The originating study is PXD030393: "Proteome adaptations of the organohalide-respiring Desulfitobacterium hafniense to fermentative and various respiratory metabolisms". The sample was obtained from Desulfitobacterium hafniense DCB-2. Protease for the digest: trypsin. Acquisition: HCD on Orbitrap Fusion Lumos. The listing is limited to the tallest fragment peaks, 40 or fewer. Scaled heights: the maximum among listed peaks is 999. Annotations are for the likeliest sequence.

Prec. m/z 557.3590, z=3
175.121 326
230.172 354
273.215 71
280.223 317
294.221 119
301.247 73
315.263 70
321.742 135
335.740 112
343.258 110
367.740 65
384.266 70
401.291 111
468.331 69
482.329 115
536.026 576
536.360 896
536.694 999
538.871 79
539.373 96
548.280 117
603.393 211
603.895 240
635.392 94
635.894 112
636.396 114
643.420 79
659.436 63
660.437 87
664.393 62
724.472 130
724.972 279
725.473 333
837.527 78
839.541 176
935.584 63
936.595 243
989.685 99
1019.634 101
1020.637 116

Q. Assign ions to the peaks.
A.
y1 +R 175.12
y3 +LI 401.29
y5 +LE 643.42
y7 +PV 839.54
y8 +P 936.60
b1^2 +[TMT6plex]-K[TMT6plex] 294.22
b2^2 +M[Oxidation] 367.74
b7^2 635.39
y3-NH3 384.27
y6-H2O 724.47
y9-CH4SO 1019.63
prec-CH4SO^3 536.03
cleaved tag 230.17
prec-CH4SO^3+i 536.36
prec-CH4SO^3+2i 536.69
b7^2+i 635.89
b7^2+2i 636.40
y9-CH4SO+i 1020.64

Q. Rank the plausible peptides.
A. [TMT6plex]-K[TMT6plex]M[Oxidation]PPVLELIR
Certainty: 99%

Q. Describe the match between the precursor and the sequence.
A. We calculate m/z 557.3528, so the error is +11.1 ppm.

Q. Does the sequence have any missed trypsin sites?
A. Missed cleavage count: 1; located after K1.

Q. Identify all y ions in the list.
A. y1, y3, y5, y7 and y8.

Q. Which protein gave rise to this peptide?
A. Cysteine-rich domain-containing protein (Dhaf_2911, B8FYL1), residues 17 to 26.